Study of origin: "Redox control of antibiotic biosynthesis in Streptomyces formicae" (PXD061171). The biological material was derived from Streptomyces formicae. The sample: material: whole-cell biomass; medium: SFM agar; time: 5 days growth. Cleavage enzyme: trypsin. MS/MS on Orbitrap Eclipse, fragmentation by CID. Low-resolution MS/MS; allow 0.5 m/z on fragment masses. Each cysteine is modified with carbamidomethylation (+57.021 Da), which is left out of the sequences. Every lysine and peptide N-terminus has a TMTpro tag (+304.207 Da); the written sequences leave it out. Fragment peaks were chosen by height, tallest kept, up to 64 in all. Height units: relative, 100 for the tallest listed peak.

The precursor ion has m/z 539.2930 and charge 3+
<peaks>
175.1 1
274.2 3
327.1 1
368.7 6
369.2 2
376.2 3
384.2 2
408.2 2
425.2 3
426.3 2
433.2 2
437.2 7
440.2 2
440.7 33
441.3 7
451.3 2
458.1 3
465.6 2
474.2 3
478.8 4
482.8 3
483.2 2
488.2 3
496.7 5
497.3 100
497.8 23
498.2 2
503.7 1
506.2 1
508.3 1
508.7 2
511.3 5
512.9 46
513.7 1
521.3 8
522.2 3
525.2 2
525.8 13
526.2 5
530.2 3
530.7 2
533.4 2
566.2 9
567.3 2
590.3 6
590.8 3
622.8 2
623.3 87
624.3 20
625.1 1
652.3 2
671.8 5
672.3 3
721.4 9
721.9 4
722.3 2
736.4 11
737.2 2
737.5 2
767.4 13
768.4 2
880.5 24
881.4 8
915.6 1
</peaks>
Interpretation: EAFDLLGEYVR
Certainty: 0.99
Mods: only the fixed ones
Chemical formula: C68[13C]7H115N15[15N]2O22
Error: -0.4 ppm
Share of listed intensity explained: 68%
Bond coverage: 8 of 10
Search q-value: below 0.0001
Protein match: Xylose isomerase (xylA, A0A291Q1V4)
Protein's organism: Streptomyces formicae
Precursor neutral mass: 1614.857 Da
Order not fixed by the main ion series: E1-F3
Fragment matches: y2 (274.2); y6++ (368.7); y7++ (425.2); y3 (437.2); b5++ (440.7); y8++ (482.8); b6++ (497.3); b7++ (525.8); y4 (566.2); y4 iso1 (567.3); b8++ (590.3); y5 (623.3); y5 iso1 (624.3); b3 (652.3); b9++ (671.8); b10++ (721.4); y6 (736.4); y6 iso1 (737.2); b4 (767.4); b4 iso1 (768.4); b5 (880.5); b5 iso1 (881.4)